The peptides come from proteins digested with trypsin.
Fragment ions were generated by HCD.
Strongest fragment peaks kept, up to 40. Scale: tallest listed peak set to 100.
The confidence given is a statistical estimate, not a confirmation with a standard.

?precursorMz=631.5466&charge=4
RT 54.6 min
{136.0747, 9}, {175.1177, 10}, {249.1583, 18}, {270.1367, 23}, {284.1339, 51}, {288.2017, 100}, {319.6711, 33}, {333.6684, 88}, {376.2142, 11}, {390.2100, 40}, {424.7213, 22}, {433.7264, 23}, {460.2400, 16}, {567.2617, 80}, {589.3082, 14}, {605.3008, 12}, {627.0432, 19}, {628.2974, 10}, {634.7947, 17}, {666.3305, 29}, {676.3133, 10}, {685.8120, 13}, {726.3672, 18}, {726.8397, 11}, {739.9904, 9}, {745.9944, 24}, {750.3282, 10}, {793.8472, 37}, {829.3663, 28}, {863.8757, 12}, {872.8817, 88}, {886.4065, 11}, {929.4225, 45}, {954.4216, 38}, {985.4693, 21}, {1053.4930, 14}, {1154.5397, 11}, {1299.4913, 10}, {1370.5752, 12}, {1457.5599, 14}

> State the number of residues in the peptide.
A total of 21 residues.

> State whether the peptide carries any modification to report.
Yes. Mods: N-ethylmaleimide on C16.

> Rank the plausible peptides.
SREGHVLSASEDTTVC(+125.05)HWDIR [99%]

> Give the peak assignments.
175.1177 = y1 | 284.1339 = b5^2 | 288.2017 = y2 | 333.6684 = b6^2 | 390.2100 = b7^2 | 424.7213 = b8-18^2 | 433.7264 = b8^2 | 460.2400 = b9-18^2 | 567.2617 = b5 | 589.3082 = y4 | 627.0432 = p-18^4 | 628.2974 = y9^2 | 634.7947 = b12^2 | 666.3305 = b6 | 676.3133 = b13-18^2 | 685.8120 = y10^2 | 726.3672 = y5 | 726.8397 = b14-18^2 | 745.9944 = b19^3 | 750.3282 = y11^2 | 793.8472 = y12^2 | 829.3663 = y13^2 | 863.8757 = y14-18^2 | 872.8817 = y14^2 | 929.4225 = y15^2 | 954.4216 = y6 | 1053.4930 = y7 | 1154.5397 = y8